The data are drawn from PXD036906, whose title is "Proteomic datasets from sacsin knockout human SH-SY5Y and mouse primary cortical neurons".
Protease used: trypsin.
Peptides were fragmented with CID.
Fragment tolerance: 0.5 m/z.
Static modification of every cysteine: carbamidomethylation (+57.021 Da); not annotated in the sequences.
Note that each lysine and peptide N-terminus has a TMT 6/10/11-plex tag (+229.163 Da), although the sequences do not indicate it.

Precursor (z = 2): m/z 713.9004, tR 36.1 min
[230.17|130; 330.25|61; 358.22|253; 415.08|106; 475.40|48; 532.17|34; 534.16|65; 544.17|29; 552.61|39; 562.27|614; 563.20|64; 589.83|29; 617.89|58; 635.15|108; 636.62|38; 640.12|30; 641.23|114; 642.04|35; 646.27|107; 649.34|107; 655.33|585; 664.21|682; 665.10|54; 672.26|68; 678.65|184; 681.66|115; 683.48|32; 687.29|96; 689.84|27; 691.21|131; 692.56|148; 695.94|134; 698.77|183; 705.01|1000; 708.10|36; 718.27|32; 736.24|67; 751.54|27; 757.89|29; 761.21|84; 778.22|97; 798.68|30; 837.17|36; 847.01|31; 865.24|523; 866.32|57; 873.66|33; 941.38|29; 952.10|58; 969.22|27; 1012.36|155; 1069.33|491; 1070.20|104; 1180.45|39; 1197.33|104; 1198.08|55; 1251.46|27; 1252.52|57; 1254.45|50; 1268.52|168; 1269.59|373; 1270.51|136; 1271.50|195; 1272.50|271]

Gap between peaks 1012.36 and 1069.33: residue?
That is a gap of 56.97, so it matches glycine (G) (residue mass 57.02).

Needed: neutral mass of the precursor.
1425.786 Da, where the mass equals 2 times (m/z − 1.00728).

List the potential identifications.
QGFSSESKV, 99%

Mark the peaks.
705.01,prec-18^2
562.27,y3 or b3
655.33,b8^2
865.24,y6 or b6
1069.33,y8
358.22,b1
1012.36,y7
691.21,y4
649.34,b4
415.08,b2
1070.20,y8 13C
778.22,y5
761.21,y5-17
736.24,b5
534.16,a3
330.25,a1
952.10,b7
475.40,y2
718.27,b5-18